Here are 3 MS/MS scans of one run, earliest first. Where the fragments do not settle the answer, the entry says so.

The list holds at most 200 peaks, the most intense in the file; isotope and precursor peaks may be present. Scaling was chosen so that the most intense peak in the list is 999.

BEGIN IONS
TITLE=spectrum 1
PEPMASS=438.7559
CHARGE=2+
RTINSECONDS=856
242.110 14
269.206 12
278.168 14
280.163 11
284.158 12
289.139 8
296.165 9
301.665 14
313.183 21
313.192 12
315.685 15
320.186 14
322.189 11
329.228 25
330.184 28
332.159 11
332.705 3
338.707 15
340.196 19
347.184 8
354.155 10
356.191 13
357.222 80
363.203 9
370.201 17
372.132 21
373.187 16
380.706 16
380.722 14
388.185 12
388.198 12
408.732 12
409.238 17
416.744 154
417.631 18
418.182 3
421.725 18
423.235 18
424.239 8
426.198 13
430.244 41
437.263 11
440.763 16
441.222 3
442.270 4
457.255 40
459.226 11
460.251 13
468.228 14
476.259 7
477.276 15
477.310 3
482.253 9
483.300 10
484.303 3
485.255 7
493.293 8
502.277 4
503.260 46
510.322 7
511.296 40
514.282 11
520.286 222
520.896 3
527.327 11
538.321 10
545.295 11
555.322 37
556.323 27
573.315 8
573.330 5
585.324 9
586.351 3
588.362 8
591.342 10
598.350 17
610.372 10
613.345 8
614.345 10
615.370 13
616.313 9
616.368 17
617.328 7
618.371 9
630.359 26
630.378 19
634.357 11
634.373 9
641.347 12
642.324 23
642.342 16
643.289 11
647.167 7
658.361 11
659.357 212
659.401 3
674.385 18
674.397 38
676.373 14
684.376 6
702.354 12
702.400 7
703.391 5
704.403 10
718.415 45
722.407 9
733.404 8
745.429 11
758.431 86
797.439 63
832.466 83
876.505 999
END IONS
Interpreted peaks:
mz,ion
322.189,y2 +FR
423.235,y3 +T
520.286,y4 +P
357.222,b3 +TVR
555.322,b5 +PT
278.168,b5^2
702.400,b6 +F
502.277,y4-H2O
503.260,y4-NH3
659.357,y5-NH3
330.184,y5-NH3^2
758.431,y6-NH3
340.196,b3-NH3
684.376,b6-H2O
329.228,a3
527.327,a5
674.397,a6
430.244,precursor-NH3^2
876.505,precursor
424.239,y3 M+1
556.323,b5 M+1
Interpretation: TVRPTFR
Confidence: 60%

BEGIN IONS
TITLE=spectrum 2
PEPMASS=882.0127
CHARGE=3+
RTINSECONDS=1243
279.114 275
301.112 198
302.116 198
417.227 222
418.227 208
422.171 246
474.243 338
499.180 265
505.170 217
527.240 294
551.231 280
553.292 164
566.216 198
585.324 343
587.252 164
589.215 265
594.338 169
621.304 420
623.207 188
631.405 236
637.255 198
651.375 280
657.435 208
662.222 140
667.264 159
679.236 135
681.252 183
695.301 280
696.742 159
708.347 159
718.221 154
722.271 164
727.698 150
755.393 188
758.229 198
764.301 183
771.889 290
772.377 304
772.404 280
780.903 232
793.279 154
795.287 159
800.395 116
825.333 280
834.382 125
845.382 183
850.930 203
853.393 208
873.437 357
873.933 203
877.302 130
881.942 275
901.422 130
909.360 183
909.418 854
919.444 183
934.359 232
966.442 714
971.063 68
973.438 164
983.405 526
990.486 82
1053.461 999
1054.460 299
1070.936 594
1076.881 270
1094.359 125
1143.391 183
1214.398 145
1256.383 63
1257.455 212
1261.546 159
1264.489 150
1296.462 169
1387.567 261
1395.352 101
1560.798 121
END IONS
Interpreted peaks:
mz,ion
417.227,y4
474.243,y5 +G
621.304,y6 +F
708.347,y7 +S
909.418,y10 +GGS
966.442,y11 +G
1053.461,y12 +S
527.240,y12^2
983.405,y22^2
301.112,b4
505.170,b6 +GM[Oxidation]
679.236,b8 +SS
793.279,b10 +GG
1094.359,b13 +GDE
1257.455,b14 +Y
834.382,y9-H2O
1296.462,b15-H2O
1054.460,y12 M+1
Interpretation: GGDAGM[Oxidation]SSGGGDEYGGGYSGGGSSFGGGQR
Confidence: 90%
Molecular formula: C104H150N34O46S
Matched intensity: 34%
Protein: Single-stranded DNA-binding protein (ssb, Q9A894)
Protein positions: 118-147

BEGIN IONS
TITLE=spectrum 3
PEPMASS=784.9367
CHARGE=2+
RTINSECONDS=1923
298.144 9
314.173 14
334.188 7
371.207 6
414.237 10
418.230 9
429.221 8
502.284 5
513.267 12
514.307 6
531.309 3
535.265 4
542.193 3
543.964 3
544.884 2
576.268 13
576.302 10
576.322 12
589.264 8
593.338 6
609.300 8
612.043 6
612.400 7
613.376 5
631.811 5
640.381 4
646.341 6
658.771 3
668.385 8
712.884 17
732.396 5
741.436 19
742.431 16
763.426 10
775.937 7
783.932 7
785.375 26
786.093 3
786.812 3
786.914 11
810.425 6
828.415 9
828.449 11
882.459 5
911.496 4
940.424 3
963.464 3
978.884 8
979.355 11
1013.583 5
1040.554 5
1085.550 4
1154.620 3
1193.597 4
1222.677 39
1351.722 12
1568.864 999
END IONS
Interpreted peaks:
mz,ion
418.230,y4
531.309,y5 +L
828.449,y8 +PAE
371.207,b3 +VRD
640.381,b6 +GLV
741.436,b7 +T
576.322,b11^2
1222.677,b12 +A
1351.722,b13 +E
810.425,y8-H2O
911.496,y9-H2O
775.937,precursor-H2O^2
1568.864,precursor
Interpretation: VRDGLVTPAELAEAK
Confidence: 90%
Molecular formula: C68H117N19O23
Matched intensity: 78%
Protein: Peptidase, M16 family (CCNA_03699, A0A0H3CC94)
Protein positions: 373-387

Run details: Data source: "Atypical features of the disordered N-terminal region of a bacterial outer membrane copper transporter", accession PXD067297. Species: Caulobacter vibrioides NA1000. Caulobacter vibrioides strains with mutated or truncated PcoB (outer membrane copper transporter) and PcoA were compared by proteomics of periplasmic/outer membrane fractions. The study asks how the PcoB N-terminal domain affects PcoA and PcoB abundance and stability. Periplasmic/OM extraction with Zwittergent, FASP digestion with trypsin or trypsin/Glu-C, nanoElute C18 column, timsTOF Pro PASEF, Mascot search. Sample details: strain: NA1000; medium: PYE. Proteolysis: trypsin. Tandem mass spectra were obtained on timsTOF Pro.